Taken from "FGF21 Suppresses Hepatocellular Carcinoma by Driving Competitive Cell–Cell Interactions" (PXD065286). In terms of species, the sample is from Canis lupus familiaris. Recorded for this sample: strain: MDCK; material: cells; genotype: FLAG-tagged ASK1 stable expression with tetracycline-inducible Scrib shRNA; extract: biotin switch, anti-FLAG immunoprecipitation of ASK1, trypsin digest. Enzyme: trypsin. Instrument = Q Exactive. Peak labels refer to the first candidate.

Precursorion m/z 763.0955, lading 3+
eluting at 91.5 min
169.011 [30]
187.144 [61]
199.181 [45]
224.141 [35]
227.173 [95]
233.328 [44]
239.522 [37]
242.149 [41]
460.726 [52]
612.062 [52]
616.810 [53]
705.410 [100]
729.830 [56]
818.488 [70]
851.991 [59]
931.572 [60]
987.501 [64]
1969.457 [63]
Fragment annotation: {"y7": 705.410, "y8": 818.488, "y9": 931.572, "b2": 227.173, "b10": 987.501, "a2": 199.181, "int(LQ)": 242.149}
ID: LLIAGTESSDLQQILSLLGSTK [possible]